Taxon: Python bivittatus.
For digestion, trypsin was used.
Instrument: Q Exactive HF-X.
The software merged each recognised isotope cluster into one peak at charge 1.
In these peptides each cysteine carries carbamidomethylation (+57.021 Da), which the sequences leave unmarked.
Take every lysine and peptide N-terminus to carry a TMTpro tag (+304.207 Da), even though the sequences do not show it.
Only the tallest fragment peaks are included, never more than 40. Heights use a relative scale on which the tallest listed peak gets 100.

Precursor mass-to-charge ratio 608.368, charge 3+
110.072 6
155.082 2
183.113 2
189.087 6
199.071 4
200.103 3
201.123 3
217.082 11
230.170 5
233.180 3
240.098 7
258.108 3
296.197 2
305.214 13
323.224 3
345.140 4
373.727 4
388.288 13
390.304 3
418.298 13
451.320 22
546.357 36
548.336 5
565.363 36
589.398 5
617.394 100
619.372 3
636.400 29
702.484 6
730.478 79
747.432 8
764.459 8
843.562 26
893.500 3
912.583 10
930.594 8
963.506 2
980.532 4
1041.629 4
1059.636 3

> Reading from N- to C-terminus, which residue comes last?
K, that is, lysine.

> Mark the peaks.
[(451.320, "y1+ +K"), (565.363, "y2+ +N"), (636.400, "y3+ +A"), (764.459, "y4+ +Q"), (893.500, "y5+ +E"), (980.532, "y6+ +S"), (418.298, "b1+ +L"), (546.357, "b2+ +Q"), (617.394, "b3+ +A"), (730.478, "b4+ +L"), (843.562, "b5+ +L"), (930.594, "b6+ +S"), (1059.636, "b7+ +E"), (548.336, "y2-NH3+"), (619.372, "y3-NH3+"), (747.432, "y4-NH3+"), (963.506, "y6-NH3+"), (912.583, "b6-H2O+"), (1041.629, "b7-H2O+"), (390.304, "a1+"), (589.398, "a3+"), (702.484, "a4+"), (183.113, "internal LS-H2O"), (189.087, "internal SE-CO"), (199.071, "internal SE-H2O"), (200.103, "internal QA"), (201.123, "internal LS"), (217.082, "internal SE"), (240.098, "internal EQ-H2O"), (258.108, "internal EQ"), (345.140, "internal SEQ"), (305.214, "intact tag")]

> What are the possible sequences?
- LQALLSEQANK, 99%

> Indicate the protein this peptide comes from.
Kinectin isoform X1 (KTN1, A0A9F2NVD8), residues 720 to 730.